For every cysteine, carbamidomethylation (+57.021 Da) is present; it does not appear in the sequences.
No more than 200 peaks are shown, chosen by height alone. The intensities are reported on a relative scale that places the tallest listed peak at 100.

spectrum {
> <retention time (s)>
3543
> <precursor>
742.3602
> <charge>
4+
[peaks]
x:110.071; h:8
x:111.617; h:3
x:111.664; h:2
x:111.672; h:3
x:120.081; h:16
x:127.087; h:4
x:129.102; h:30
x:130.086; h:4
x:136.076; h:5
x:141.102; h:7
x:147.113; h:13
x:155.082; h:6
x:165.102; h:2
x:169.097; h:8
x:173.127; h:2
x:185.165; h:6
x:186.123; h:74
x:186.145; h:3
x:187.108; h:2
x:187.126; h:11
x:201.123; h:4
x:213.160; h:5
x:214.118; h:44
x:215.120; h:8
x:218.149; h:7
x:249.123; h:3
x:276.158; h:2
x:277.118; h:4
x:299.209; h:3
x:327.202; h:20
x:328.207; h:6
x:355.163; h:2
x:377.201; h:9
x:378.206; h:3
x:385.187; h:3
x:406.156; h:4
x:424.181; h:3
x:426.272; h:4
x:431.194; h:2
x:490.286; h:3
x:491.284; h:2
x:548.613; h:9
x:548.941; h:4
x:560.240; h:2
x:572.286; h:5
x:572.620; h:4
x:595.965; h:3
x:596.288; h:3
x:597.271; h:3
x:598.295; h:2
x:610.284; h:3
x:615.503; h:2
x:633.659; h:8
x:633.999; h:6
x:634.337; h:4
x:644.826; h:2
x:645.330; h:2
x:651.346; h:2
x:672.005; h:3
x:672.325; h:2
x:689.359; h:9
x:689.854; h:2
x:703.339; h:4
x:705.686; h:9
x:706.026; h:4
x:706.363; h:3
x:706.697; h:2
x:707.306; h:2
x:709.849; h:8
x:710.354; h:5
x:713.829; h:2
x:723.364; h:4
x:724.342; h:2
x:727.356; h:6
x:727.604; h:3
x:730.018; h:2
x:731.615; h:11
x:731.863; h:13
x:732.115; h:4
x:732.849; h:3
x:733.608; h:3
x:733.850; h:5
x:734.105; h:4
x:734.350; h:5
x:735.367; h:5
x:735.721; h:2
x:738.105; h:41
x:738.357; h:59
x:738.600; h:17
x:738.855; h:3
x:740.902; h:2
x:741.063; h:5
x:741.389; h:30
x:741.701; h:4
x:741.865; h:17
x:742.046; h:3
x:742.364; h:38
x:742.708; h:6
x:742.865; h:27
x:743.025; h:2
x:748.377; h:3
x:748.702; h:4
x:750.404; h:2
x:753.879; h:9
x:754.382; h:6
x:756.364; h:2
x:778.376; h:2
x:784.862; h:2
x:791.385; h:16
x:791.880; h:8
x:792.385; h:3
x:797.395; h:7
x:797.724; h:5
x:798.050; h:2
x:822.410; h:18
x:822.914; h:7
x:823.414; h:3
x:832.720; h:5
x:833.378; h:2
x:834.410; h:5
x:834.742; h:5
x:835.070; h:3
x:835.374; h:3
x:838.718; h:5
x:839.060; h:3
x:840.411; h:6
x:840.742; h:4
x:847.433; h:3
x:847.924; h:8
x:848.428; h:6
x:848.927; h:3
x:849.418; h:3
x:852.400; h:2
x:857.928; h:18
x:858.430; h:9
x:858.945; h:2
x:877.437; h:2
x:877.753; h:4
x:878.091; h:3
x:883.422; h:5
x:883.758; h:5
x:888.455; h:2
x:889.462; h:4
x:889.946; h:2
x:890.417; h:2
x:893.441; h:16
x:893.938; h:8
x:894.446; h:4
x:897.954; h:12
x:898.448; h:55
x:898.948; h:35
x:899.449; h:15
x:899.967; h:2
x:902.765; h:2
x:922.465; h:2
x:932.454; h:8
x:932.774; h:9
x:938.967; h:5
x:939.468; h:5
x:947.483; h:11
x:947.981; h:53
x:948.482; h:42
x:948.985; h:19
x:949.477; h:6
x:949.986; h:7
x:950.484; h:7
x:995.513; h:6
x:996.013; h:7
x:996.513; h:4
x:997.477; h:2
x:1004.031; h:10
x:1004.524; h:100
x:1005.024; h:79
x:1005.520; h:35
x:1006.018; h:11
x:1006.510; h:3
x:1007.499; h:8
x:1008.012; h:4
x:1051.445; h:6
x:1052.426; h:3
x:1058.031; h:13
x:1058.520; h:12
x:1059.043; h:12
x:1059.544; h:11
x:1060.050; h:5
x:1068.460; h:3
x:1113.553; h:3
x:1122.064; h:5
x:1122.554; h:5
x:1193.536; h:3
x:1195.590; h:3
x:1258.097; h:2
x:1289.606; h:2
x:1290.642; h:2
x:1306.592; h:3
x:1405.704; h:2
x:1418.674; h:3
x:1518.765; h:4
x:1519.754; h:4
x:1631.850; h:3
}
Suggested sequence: (carb)-KFEEFQTDLAAHEERVNEVSQFAAK (prob. 35%); else K(carb)FEEFQTDLAAHEERVNEVSQFAAK (prob. 25%); else anything else (prob. 40%)
Localization is not certain.
Fragment assignments, taking the likeliest candidate:
imm(H) 110.071
imm(F) 120.081
y1-H2O 129.102
y1-NH3 130.086
y1 147.113
y2-NH3 201.123
y2 218.149
b3-NH3 431.194
y14+++ 548.613
b4-NH3 560.240
y15+++ 572.286
y15+++ iso1 572.620
y16+++ 595.965
y17+++ 633.659
y17+++ iso1 633.999
y17+++ iso2 634.337
y6 651.346
y18+++ 672.005
y12++ 689.359
y19+++ 705.686
y19+++ iso1 706.026
y19+++ iso2 706.363
y19+++ iso3 706.697
b5-NH3 707.306
precursor-NH3++++ 738.105
precursor-NH3++++ iso1 738.357
precursor++++ 742.364
y20+++ 748.377
y7 750.404
y13++ 753.879
y13++ iso1 754.382
y21+++ 797.395
y21+++ iso1 797.724
y14++ 822.410
y14++ iso1 822.914
y14++ iso2 823.414
b6-NH3 835.374
y22+++ 840.411
y22+++ iso1 840.742
y15-NH3++ 849.418
b6 852.400
y15++ 857.928
y15++ iso1 858.430
y23+++ 883.422
y23+++ iso1 883.758
y16++ 893.441
y16++ iso1 893.938
y16++ iso2 894.446
y24+++ 932.454
y18++ 1007.499
b8-NH3 1051.445
y19++ 1058.031
b8 1068.460
y20-NH3++ 1113.553
y20++ 1122.064
b20-NH3++ 1193.536
y21++ 1195.590
b11-NH3 1306.592

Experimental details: Species listed for the study: Homo sapiens and Mus musculus. Recorded for this sample: strain: C57BL/6; material: cerebellum; genotype: Sacs knockout; extract: whole tissue lysate (8 M urea); method: Orbitrap Exploris 480. The protease used was trypsin. The data were collected using HCD fragmentation.